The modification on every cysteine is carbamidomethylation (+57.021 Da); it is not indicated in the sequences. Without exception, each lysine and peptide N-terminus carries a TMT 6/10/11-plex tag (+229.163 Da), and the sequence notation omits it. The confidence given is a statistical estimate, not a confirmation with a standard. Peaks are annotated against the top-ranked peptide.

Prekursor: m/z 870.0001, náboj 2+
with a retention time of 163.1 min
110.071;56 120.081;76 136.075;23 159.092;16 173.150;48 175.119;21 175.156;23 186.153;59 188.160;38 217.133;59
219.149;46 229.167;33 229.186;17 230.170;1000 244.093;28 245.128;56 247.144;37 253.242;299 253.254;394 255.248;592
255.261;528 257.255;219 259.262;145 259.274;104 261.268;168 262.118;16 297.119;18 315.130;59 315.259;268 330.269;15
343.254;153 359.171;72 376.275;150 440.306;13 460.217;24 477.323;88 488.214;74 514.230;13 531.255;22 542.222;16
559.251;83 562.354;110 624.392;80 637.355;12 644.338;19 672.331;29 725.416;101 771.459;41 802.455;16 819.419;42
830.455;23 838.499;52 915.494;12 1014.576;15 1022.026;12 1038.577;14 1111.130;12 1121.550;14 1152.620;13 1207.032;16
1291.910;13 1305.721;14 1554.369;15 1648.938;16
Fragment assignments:
376.275 → y1
562.354 → y2
725.416 → y3
838.499 → y4
1038.577 → y6
1152.620 → y7
343.254 → b1
440.306 → b2
830.455 → b5
1014.576 → b7
315.259 → a1
120.081 → imm(F)
136.075 → imm(Y)
159.092 → imm(W)
230.170 → intact tag
Match: IPFNEALYWK
Probability: 99%
Lower-ranked matches: none
Modifications: only the fixed ones; Calculated monoisotopic mass: 1737.9860 Da; Precursor error: -0.2 ppm; Intensity explained: 35%; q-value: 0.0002; Protein: Biotin--protein ligase (MGAL_10B013403, A0A8B6EU44); Stretches of unproven order: none

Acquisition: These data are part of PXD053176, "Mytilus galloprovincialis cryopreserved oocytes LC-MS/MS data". Derived from Mytilus galloprovincialis. Sample conditions: material: oocytes; multiplexed conditions: seawater control, DMSO 1.5 M, ethylene glycol 1.5 M, each cryoprotectant with flash freezing or monitored slow freezing; fraction: 7. Digestion of the proteins employed trypsin. Source instrument: LTQ Orbitrap Elite.